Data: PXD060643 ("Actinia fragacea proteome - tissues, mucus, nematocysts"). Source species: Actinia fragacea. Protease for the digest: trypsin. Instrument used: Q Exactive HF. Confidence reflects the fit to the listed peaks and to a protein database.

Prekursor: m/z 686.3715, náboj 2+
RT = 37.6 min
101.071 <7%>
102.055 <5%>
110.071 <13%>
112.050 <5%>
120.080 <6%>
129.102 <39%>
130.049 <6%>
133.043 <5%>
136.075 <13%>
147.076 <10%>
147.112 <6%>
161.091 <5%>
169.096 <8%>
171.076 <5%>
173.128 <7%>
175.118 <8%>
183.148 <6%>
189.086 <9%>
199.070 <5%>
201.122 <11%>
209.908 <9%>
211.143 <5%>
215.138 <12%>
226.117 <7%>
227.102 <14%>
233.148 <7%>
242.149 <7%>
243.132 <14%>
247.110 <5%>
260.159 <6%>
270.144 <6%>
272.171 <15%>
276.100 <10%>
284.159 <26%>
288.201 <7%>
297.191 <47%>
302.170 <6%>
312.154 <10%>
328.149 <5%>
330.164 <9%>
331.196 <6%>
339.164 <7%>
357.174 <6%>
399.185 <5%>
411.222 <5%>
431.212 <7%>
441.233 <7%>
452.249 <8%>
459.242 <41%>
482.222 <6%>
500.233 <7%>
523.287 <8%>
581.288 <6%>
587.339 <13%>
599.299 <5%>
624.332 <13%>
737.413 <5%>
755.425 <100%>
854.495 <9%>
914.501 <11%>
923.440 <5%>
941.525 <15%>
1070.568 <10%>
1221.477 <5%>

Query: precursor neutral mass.
A neutral mass of 1370.728 Da follows from (m/z − 1.00728) × 2.

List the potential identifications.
{"TSLESVPAKPETI": "99%"}

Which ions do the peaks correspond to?
102.055 = imm E, 161.091 = a2, 169.096 = internal PA, 171.076 = b2-H2O, 173.128 = internal SL-CO, 189.086 = b2, 201.122 = internal SL, 215.138 = y2-H2O, 227.102 = internal PE, 233.148 = y2, 243.132 = internal LE, 284.159 = b3-H2O, 297.191 = internal PAK, 302.170 = b3, 312.154 = internal SLE-H2O, 328.149 = internal PET, 330.164 = internal SLE, 431.212 = b4, 441.233 = y4-H2O, 459.242 = y4, 500.233 = b5-H2O, 523.287 = internal PAKPE, 587.339 = y5, 599.299 = b6-H2O, 624.332 = internal PAKPET, 737.413 = y7-H2O, 755.425 = y7, 854.495 = y8, 941.525 = y9, 1070.568 = y10